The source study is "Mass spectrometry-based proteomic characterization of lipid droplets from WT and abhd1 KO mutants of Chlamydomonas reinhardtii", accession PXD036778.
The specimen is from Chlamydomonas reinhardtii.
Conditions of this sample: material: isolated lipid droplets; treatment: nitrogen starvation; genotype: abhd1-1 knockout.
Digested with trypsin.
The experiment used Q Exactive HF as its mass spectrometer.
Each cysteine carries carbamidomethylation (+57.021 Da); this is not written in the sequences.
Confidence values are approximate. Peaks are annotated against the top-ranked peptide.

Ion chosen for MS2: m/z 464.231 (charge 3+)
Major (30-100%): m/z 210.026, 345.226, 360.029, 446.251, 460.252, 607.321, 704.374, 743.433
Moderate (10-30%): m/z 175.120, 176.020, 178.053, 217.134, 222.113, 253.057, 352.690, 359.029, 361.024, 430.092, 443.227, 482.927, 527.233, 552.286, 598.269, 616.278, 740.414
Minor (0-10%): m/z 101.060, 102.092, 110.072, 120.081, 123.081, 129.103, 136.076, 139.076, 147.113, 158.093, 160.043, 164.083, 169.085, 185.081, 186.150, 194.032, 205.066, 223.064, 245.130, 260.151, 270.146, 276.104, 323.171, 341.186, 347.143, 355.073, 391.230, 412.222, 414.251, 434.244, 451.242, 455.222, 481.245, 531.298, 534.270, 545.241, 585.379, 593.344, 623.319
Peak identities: y1 +R (175.12) | y3 +GL (345.23) | y4 +N[+0.9840] (460.25) | y5 +F (607.32) | y6 +P (704.37) | y6^2 (352.69) | b2 +GM[+15.9949] (205.07) | b3 +A (276.10) | b6 +PAT (545.24) | b7 +A (616.28) | y1-17 (158.09) | y4-17 (443.23) | b6-64 (481.25) | b6-18 (527.23) | b7-18 (598.27) | b8-64 (623.32) | int(PF-28) (217.13) | int(PF) (245.13) | int(PAT) (270.15) | int(PATAA) (412.22) | F immonium (120.08)
Top hit: GM[+15.9949]APATAAPFN[+0.9840]GLR (99%)
Elemental formula: C60H95N17O19S
Bond coverage: 9 of 13
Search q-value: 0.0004
Protein match: Uncharacterized protein (CHLRE_02g079800v5, A0A2K3E0I6)
Location: 130-143
Precursor neutral mass: 1389.671 Da
Residues whose order the peaks leave open: G1-M2, P4-T6, G12-L13